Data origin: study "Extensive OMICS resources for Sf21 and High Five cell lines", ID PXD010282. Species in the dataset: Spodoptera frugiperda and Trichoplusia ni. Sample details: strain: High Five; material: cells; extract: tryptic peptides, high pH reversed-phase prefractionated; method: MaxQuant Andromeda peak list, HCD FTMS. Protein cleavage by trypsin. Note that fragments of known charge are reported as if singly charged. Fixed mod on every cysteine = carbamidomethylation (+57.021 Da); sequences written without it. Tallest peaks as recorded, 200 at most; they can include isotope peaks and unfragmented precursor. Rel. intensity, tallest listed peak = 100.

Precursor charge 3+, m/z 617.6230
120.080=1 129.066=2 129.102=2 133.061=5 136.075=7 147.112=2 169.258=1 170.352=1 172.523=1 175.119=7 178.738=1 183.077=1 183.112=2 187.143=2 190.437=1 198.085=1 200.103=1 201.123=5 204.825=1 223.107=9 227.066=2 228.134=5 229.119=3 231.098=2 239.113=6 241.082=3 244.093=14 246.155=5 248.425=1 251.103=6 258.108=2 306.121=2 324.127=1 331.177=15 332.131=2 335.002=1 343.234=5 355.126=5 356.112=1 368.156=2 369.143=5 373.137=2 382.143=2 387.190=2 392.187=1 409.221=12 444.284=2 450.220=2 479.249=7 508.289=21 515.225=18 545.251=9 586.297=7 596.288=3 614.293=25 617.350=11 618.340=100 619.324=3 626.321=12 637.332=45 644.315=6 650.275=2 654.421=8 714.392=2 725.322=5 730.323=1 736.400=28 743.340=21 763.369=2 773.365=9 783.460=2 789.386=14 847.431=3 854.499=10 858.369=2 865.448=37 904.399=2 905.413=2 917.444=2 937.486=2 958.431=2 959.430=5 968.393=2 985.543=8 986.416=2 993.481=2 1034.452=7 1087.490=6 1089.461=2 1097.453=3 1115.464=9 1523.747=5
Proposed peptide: HTEFVEN(deam)QEVEVYAR (0.95)
Calculated mass: 1849.8483 Da
Explained intensity: 49%
Species: Trichoplusia ni
Ions assigned:
y1: 175.12
y2: 246.16
y3: 409.22
y4: 508.29
y5: 637.33
y6: 736.40
y7: 865.45
b2: 239.11
b3: 368.16
b4: 515.23
b5: 614.29
b6: 743.34
b7: 858.37
b8: 986.42
b9: 1115.46
y3-NH3: 392.19
y5-H2O: 619.32
y7-H2O: 847.43
b5-H2O: 596.29
b6-H2O: 725.32
b8-H2O: 968.39
b9-H2O: 1097.45
a5: 586.30
a8: 958.43
int VE-CO: 201.12
int VE: 229.12
int TE: 231.10
int N(deam)Q: 244.09
int QE: 258.11
int EN(deam)Q-H2O: 355.13
int EN(deam)Q: 373.14
imm(F): 120.08
imm(Y): 136.08